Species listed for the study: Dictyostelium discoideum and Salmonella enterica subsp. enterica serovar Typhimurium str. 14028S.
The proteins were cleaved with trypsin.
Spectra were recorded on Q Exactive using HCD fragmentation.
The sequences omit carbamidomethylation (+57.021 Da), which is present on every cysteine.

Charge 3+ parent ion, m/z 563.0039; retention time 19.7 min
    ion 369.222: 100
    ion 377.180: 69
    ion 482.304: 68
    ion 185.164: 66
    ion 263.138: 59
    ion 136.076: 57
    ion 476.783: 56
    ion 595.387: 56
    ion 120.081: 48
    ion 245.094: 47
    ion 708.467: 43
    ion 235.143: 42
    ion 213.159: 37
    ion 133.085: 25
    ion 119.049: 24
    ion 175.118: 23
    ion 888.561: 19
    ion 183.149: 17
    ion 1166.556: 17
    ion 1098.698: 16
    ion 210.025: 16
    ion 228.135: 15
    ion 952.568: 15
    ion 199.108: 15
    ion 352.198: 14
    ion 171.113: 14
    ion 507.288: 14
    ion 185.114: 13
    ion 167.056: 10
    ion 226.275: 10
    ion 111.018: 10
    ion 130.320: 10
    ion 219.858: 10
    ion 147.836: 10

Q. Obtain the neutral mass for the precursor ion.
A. It is 1685.990 Da, since (m/z − 1.00728) × 3 gives that value.

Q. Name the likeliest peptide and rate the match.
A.
1. VLNPTPLPM(ox)ILIPPR (0.99)

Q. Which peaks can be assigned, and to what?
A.
ion	m/z
y1	175.118
y3	369.222
y3 2+	185.114
y4	482.304
y5	595.387
y6	708.467
y8	952.568
y8 2+	476.783
b2	213.159
y3-NH3	352.198
y8-CH4SO	888.561
y10-CH4SO	1098.698
b5-H2O	507.288
a2	185.164
int(PT-CO)	171.113
int(PT)	199.108
int(LN)	228.135
int(PM(ox))	245.094

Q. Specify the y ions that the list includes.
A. y1, y3, y4, y5, y6 and y8.

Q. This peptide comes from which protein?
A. Major vault protein beta (mvpB, P54659, Dictyostelium discoideum), residues 46 to 60.

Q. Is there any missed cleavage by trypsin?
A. No site was missed.